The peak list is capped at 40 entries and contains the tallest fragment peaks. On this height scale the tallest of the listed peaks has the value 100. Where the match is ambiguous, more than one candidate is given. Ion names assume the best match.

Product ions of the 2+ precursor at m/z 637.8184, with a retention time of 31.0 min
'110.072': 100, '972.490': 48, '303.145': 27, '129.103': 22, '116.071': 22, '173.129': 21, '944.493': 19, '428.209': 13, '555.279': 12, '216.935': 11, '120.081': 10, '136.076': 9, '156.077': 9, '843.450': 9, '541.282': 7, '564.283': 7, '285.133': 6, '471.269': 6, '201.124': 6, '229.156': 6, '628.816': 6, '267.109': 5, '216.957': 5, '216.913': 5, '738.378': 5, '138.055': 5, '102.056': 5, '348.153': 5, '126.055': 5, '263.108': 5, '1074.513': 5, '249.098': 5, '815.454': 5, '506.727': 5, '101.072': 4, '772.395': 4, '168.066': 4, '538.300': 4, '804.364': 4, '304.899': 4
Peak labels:
303.145	y2
804.364	y7
1074.513	y9
201.124	b2
471.269	b4
843.450	b8
972.490	b9
555.279	b10++
285.133	y2-H2O
173.129	a2
815.454	a8
944.493	a9
628.816	prec-H2O++
249.098	internal-EH-H2O
267.109	internal-EH
348.153	internal-FAE
102.056	immonium E
110.072	immonium H
120.081	immonium F
Leading candidate: TVNRPGFAEHF
Conf.: near certain
Mods: none; Theoretical neutral mass: 1273.6204 Da; Cleavages seen: 5 of 10; Species: Hermetia illucens; Residues the ladder does not order: T1-V2, N3-R4, P5-A8

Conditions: In terms of species, the sample is from Hermetia illucens. Experimental condition: material: whole larvae; time: fifth-instar larvae, 24 h after challenge; treatment: untreated control; extract: 8 M urea lysate, ultrafiltration filtrate (peptides). A protease was not used on the sample before the peptides were measured. Fragment spectra were generated by HCD and measured on Q Exactive HF-X.